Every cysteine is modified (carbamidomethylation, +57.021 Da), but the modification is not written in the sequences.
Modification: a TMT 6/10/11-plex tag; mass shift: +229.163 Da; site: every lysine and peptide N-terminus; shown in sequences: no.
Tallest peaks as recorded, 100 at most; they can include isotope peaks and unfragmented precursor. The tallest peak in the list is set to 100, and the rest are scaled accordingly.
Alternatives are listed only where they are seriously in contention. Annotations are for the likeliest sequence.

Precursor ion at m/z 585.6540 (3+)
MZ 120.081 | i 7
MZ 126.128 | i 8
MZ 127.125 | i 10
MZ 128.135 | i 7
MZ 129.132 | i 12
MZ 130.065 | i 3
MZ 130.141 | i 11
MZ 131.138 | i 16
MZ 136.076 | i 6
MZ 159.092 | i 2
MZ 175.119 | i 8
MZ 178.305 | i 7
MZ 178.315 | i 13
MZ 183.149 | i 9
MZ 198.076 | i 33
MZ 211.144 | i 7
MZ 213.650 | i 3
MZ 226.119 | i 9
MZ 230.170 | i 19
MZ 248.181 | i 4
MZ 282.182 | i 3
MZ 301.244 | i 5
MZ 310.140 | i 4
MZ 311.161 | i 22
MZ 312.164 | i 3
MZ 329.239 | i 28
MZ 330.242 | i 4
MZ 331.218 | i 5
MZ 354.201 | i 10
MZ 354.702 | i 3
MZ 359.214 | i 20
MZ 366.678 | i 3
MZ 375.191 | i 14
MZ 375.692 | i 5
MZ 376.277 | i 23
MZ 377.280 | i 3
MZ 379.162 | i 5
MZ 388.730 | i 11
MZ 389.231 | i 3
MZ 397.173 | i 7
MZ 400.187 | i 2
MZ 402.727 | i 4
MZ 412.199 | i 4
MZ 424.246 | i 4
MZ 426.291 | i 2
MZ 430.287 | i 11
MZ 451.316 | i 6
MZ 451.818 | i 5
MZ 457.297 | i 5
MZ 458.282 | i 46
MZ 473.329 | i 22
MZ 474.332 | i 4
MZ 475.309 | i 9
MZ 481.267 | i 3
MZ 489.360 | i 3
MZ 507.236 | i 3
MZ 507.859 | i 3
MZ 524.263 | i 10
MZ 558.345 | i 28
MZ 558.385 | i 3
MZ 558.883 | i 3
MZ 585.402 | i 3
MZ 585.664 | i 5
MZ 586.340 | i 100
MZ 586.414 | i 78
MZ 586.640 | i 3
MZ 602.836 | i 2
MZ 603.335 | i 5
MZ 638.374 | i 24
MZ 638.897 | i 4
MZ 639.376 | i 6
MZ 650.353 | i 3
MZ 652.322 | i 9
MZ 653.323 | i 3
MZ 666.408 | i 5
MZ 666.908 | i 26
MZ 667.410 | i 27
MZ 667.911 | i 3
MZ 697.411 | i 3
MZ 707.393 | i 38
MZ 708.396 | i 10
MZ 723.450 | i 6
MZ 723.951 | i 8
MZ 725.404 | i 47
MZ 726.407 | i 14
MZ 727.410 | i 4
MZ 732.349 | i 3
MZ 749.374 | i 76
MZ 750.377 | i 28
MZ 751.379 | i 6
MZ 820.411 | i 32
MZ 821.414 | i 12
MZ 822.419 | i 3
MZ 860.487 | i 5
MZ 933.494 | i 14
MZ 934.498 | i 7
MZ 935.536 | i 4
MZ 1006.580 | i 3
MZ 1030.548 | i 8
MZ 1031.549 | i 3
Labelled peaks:
175.119: y1
524.263: y3
652.322: y4
749.374: y5
375.191: y5^2
820.411: y6
933.494: y7
1030.548: y8
329.239: b1
426.291: b2
638.374: b4
725.404: b5
935.536: b7
1006.580: b8
507.236: y3-NH3
732.349: y5-NH3
366.678: y5-NH3^2
707.393: b5-H2O
301.244: a1
697.411: a5
282.182: internal PLA
310.140: internal PPD
397.173: internal PPDS
412.199: internal PQW
136.076: immonium Y
159.092: immonium W
230.170: tag ion
126.128: tag reporter
127.125: tag reporter
128.135: tag reporter
129.132: tag reporter
130.141: tag reporter
131.138: tag reporter
330.242: b1+i
375.692: y5^2+i
639.376: b4+i
653.323: y4+i
708.396: b5-H2O+i
726.407: b5+i
727.410: b5+2i
750.377: y5+i
751.379: y5+2i
821.414: y6+i
822.419: y6+2i
934.498: y7+i
1031.549: y8+i
ID: VPPDSPLAPQWYR
Confidence: firm, 99%
Modified residues: only the fixed ones | Chemical formula: C80[13C]4H124N19[15N]O21 | Precursor error: +2.7 ppm | Bonds covered: 10 of 12 | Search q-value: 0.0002 | Neutral mass: 1753.940 Da | Order not fixed by the main ion series: P3-D4, W11-Y12

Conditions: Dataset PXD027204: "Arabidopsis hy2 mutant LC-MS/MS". The origin of the sample is Arabidopsis thaliana. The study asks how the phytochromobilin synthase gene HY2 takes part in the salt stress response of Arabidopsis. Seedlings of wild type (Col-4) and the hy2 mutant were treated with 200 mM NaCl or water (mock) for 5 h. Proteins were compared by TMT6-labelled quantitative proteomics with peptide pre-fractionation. Experimental condition: strain: Col-4; material: seedlings; genotype: wild type; medium: half-strength Murashige and Skoog, 1% sucrose, agar; fraction: 5. Protein cleavage by trypsin. Instrument: Orbitrap Fusion Lumos, HCD.